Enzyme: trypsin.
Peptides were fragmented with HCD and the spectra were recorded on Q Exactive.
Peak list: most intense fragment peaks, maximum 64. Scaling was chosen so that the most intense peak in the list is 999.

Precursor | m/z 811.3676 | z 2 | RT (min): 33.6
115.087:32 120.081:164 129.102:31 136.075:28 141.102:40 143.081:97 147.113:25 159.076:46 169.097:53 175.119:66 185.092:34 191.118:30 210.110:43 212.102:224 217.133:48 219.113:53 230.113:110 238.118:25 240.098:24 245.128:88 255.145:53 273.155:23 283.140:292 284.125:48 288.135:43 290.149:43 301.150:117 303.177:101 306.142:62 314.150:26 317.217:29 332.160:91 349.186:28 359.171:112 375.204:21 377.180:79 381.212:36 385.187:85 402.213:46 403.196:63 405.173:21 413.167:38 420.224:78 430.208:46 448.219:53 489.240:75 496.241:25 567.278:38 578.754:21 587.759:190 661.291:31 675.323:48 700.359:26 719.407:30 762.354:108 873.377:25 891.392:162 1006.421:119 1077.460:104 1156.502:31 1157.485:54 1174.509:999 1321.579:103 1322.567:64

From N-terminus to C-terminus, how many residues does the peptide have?
Number of residues: 15.

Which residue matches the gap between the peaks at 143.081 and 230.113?
Difference 87.032, in line with serine (S) (residue mass 87.032).

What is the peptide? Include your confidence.
AASAFPADESWGEQR
Conf.: very high

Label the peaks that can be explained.
a2	115.087
imm. F	120.081
internal PA-CO	141.102
b2	143.081
internal AS	159.076
internal PA	169.097
y1	175.119
internal AF-CO	191.118
b3-H2O	212.102
internal FP-CO	217.133
internal AF	219.113
b3	230.113
internal FP	245.128
a4	273.155
b4-H2O	283.140
internal PAD	284.125
internal SAF-H2O	288.135
b4	301.150
y2	303.177
internal SAF	306.142
internal ASAF	377.180
internal SAFP	403.196
internal PADE	413.167
a5	420.224
b5-H2O	430.208
b5	448.219
y4	489.240
y10-H2O²⁺	578.754
y10²⁺	587.759
y11²⁺	661.291
y5	675.323
y6	762.354
y7-H2O	873.377
y7	891.392
y8	1006.421
y9	1077.460
y10-H2O	1156.502
y10-NH3	1157.485
y10	1174.509
y11	1321.579

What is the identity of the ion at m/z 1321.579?
m/z 1321.579 is identified as y11, representing the last 11 residues (FPADESWGEQR), charge 1+.

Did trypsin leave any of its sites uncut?
There are none.

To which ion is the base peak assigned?
The signal at m/z 1174.509 corresponds to y10, namely the last 10 residues (PADESWGEQR), charge 1+.